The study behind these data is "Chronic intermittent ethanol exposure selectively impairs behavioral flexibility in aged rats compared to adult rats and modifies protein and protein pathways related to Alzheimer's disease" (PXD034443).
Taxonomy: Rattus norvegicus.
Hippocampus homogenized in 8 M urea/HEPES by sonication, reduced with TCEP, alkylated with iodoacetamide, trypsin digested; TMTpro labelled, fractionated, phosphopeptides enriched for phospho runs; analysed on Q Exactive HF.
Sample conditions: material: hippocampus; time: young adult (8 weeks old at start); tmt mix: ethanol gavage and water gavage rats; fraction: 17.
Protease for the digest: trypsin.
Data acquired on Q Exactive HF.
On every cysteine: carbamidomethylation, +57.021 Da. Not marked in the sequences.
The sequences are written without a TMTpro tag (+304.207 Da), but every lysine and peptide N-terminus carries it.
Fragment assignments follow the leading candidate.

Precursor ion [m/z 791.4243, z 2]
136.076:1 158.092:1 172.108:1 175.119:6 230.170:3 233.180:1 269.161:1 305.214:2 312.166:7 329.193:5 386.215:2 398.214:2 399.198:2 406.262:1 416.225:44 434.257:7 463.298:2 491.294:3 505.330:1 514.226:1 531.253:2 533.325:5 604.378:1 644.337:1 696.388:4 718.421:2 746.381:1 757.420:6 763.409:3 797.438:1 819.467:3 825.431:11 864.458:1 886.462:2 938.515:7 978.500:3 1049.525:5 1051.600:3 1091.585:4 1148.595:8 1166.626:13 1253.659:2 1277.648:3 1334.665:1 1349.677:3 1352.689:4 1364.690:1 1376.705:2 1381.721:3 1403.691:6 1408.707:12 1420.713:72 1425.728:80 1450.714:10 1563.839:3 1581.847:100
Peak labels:
- y1 +R, 175.119
- y3 +PG, 329.193
- y4 +S, 416.225
- y5 +D, 531.253
- y6 +L, 644.337
- y7 +L, 757.420
- y8 +E, 886.462
- y9 +Y, 1049.525
- y10 +V, 1148.595
- b1 +E, 434.257
- b2 +V, 533.325
- b3 +Y, 696.388
- b4 +E, 825.431
- b5 +L, 938.515
- b6 +L, 1051.600
- b7 +D, 1166.626
- b8 +S, 1253.659
- y1-NH3, 158.092
- y3-NH3, 312.166
- y4-H2O, 398.214
- y4-NH3, 399.198
- y5-NH3, 514.226
- a1, 406.262
- a2, 505.330
- a4, 797.438
- prec, 1581.847
- immonium Y, 136.076
- intact tag, 305.214
Likeliest peptide: EVYELLDSPGR
Confidence: high
Elemental formula: C64[13C]7H113N15[15N]2O23; Precursor mass error: -1.9 ppm; Explained intensity: 52%; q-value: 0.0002; Source protein: Bifunctional phosphoribosylaminoimidazole carboxylase/phosphoribosylaminoimidazole succinocarboxamide synthetase (Paics, P51583); Location: 20-30; Order taken from the database: P9-G10
Likely also present: WLNTPNTYLR, 2+, precursor 791.44. Ions: b2 604.378, b3 718.421, y6 763.409, b4 819.467, y7 864.458, y8 978.500, y9 1091.585